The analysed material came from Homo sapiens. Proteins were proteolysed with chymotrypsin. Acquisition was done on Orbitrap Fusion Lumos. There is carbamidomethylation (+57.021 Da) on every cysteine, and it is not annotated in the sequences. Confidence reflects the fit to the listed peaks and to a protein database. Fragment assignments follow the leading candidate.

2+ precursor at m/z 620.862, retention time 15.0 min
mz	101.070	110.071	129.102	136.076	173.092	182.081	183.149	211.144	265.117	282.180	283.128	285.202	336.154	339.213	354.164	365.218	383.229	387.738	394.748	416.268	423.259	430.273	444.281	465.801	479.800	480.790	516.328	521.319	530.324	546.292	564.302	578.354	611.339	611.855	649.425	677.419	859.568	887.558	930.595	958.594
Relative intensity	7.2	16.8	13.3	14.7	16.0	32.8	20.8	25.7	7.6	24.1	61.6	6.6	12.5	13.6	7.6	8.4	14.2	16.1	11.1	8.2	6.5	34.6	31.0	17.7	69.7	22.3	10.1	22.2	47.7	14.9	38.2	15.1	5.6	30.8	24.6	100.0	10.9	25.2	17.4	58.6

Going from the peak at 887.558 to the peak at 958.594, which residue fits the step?
They sit 71.036 apart, and that matches alanine (A) (residue mass 71.037).

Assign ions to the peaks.
- y1 +Y, 182.08
- y2 +T, 283.13
- y3 +A, 354.16
- y5 +PL, 564.30
- b2 +RK, 285.20
- b5 +HGV, 578.35
- b6 +V, 677.42
- b6 2+, 339.21
- b7 2+ +P, 387.74
- b8 +L, 887.56
- b8 2+, 444.28
- b9 +A, 958.59
- b9 2+, 479.80
- b10 2+ +T, 530.32
- y2-H2O, 265.12
- y3-H2O, 336.15
- y5-H2O, 546.29
- b10-H2O 2+, 521.32
- a6, 649.43
- a9, 930.60
- precursor-H2O 2+, 611.86
- int. AT, 173.09
- int. PL-CO, 183.15
- int. PL, 211.14
- int. PLA, 282.18
- int. PLAT, 383.23
- imm. H, 110.07
- imm. Y, 136.08

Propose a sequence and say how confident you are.
RKHGVVPLATY
How sure: almost certain
Also possible: none

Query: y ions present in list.
y1, y2, y3 and y5.

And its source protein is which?
Large ribosomal subunit protein eL21 (RPL21, P46778), residues 20 to 30.

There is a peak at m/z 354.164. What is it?
m/z 354.164: y3, the last 3 residues (ATY), charge 1+.